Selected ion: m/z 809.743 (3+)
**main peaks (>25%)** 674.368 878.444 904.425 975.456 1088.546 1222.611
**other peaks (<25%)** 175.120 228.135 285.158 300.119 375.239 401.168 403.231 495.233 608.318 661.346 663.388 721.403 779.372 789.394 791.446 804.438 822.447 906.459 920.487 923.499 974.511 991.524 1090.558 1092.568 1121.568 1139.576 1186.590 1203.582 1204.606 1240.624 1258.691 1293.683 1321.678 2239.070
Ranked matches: {"AQSHAILTTSETVLADDPAMTVR": "high"}
Modified residues: none; Elemental formula: C102H171N29O37S; Theoretical neutral mass: 2426.2111 Da; Cleavages seen: 14 of 22; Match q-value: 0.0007; Taxon: Enterobacter cloacae
Peak labels: 175.120 = y_1, 375.239 = y_3, 674.368 = y_6, 789.394 = y_7, 904.425 = y_8, 975.456 = y_9, 1088.546 = y_10, 495.233 = b_5, 608.318 = b_6, 721.403 = b_7, 822.447 = b_8, 923.499 = b_9, 1139.576 = b_11, 1240.624 = b_12, 804.438 = b_8-H2O, 1121.568 = b_11-H2O, 1222.611 = b_12-H2O, 1321.678 = b_13-H2O, 661.346 = b_13-H2O^2

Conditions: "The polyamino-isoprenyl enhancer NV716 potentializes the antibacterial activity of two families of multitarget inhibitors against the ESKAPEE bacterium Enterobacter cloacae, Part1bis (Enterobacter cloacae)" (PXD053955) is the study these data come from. Material from Enterobacter cloacae was analysed. Protein cleavage by trypsin. The peptides were measured on Q Exactive Plus. Where isotope peaks gave a fragment's charge, it was converted to its singly charged m/z.